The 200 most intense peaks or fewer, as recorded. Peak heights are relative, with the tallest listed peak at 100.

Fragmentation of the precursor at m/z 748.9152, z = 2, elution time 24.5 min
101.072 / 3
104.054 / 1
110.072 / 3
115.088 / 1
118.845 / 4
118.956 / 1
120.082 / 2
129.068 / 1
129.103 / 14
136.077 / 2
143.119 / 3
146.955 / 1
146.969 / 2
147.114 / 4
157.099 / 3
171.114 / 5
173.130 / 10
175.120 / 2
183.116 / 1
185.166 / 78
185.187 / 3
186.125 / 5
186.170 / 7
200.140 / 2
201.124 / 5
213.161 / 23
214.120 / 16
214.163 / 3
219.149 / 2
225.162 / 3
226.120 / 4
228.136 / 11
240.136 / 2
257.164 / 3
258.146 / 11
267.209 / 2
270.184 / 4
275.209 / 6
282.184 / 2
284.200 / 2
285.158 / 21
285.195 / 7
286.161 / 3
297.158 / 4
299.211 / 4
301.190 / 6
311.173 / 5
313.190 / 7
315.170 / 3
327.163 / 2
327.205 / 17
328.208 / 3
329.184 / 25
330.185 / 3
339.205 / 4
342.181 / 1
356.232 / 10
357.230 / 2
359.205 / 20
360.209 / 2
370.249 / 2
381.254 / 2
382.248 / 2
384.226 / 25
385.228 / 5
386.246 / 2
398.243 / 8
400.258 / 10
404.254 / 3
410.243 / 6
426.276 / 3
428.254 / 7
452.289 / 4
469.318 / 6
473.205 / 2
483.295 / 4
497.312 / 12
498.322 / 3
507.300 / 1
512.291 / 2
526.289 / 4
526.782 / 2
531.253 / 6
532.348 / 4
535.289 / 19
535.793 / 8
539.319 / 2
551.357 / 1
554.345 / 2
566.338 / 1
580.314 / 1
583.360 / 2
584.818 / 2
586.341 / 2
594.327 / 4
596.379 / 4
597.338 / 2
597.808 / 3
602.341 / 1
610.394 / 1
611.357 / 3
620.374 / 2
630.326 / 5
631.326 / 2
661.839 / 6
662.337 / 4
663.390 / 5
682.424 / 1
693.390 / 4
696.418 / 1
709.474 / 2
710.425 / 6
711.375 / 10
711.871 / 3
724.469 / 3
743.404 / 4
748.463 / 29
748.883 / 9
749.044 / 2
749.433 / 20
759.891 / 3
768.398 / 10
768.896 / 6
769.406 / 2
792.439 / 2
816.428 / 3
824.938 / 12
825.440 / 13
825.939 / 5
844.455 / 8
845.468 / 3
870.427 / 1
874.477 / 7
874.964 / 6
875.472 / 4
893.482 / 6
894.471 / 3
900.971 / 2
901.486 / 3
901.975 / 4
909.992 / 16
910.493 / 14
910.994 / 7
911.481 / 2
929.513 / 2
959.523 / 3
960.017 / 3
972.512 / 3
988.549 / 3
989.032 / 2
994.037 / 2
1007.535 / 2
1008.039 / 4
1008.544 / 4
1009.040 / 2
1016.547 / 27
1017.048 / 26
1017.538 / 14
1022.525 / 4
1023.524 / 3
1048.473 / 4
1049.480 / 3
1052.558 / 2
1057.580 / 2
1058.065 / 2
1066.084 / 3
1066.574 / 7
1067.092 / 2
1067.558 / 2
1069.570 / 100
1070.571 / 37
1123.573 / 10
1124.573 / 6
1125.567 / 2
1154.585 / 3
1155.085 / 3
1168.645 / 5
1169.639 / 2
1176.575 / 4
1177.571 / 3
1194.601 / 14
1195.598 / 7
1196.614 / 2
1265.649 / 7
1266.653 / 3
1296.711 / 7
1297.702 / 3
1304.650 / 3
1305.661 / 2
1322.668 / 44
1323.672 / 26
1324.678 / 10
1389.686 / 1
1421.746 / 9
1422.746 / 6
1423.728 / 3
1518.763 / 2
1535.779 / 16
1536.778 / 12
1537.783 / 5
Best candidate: SIGAVPQTLVGDPSR
Chance of being right: 0.99
Other possibilities: none found
PTMs: none; Elemental formula: C64H109N19O22; Theoretical neutral mass: 1495.7995 Da; Precursor mass error: +10.9 ppm; Share of listed intensity explained: 26%; Backbone bonds with an ion: 11 of 14; Observed mass: 1495.816 Da; Stretches of unproven order: S1-I2, G11-D12, P13-S14
Ions assigned: immonium Q = 101.072, a2 = 173.130, y1 = 175.120, b2-H2O = 183.116, b2 = 201.124, int. GAV = 228.136, b3-H2O = 240.136, b3 = 258.146, a4 = 301.190, b4-H2O = 311.173, b4 = 329.184, b4+i = 330.185, y3-NH3 = 342.181, y3 = 359.205, y3+i = 360.209, a5 = 400.258, b5-H2O = 410.243, b5 = 428.254, b6-H2O = 507.300, y10-H2O²⁺ = 526.289, y10-NH3²⁺ = 526.782, y5 = 531.253, y10²⁺ = 535.289, y10²⁺+i = 535.793, int. PQTLV = 539.319, y11²⁺ = 584.818, y6 = 630.326, y6+i = 631.326, y7 = 743.404, y8 = 844.455, y9 = 972.512, y10 = 1069.570, y10+i = 1070.571, y11 = 1168.645, y11+i = 1169.639, y13 = 1296.711
Likely interfering peptide: IVGGVAVINVGAATETEMKEKK [z=3] - y1 = 147.114, b2 = 213.161, b3 = 270.184, y2 = 275.209, b4 = 327.205, y3 = 404.254, b5 = 426.276, b6 = 497.312, y4 = 532.348, b7 = 596.379, y5 = 663.390, y7 = 893.482, y8 = 1022.525, y9 = 1123.573, y10 = 1194.601, y11 = 1265.649, y12 = 1322.668, y14 = 1535.779

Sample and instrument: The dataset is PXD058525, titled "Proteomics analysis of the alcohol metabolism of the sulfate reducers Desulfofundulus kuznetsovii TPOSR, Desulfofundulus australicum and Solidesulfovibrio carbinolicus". Conditions of this sample: material: cells; genotype: wild type; treatment: electron donor: ethanol; dose: 20 mM; medium: sulfate basal medium with cobalt and vitamin B12; time: mid-exponential phase. Proteolytic enzyme: trypsin. Measured on Orbitrap Exploris 480 (HCD).